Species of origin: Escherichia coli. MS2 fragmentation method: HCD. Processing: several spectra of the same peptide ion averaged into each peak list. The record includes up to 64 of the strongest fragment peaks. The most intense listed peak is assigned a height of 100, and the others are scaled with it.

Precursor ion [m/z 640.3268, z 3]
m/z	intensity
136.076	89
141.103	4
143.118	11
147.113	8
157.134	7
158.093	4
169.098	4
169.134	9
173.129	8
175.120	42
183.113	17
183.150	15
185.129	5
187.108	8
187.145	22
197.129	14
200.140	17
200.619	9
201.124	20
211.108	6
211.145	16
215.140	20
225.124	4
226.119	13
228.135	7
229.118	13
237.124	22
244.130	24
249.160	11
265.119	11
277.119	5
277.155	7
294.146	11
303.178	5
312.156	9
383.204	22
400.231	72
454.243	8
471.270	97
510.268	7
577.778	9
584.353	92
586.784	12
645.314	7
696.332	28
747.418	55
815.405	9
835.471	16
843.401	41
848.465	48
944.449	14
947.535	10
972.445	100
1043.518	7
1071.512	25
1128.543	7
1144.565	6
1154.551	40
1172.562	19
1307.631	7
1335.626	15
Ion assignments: 136.076 [Y immonium] | 141.103 [int. AP-CO] | 157.134 [int. LA-CO] | 158.093 [y1-NH3] | 169.098 [int. AP] | 173.129 [int. VT-CO] | 175.120 [y1] | 183.113 [int. VT-H2O] | 185.129 [int. LA] | 197.129 [a2] | 200.619 [y3²⁺] | 201.124 [int. VT] | 211.108 [int. EV-H2O] | 225.124 [b2] | 226.119 [int. PQ] | 229.118 [int. EV] | 237.124 [int. TY-CO] | 249.160 [int. YL-CO] | 265.119 [int. TY] | 277.119 [int. FE] | 277.155 [int. YL] | 303.178 [y2] | 383.204 [y3-NH3] | 400.231 [y3] | 454.243 [y4-NH3] | 471.270 [y4] | 510.268 [b4] | 577.778 [b10-H2O²⁺] | 584.353 [y5] | 586.784 [b10²⁺] | 696.332 [b6] | 747.418 [y6] | 815.405 [a7] | 843.401 [b7] | 848.465 [y7] | 944.449 [a8] | 947.535 [y8] | 972.445 [b8] | 1043.518 [a9] | 1071.512 [b9] | 1144.565 [a10] | 1154.551 [b10-H2O] | 1172.562 [b10] | 1307.631 [a11] | 1335.626 [b11]
First choice: Q[-17.0265]LEREGFEVTYLAPQR, 0.99
Modifications: cyclisation to pyroglutamate on Q1
Molecular formula: C86H131N23O27
Theoretical neutral mass: 1917.9585 Da
Cleavages seen: 12 of 15
Source protein: Cysteine desulfurase IscS (iscS, P0A6B7)
Position in protein: 113-128
Protein's organism: Escherichia coli
Order not fixed by the main ion series: Q1-L2, E3-R4, E5-G6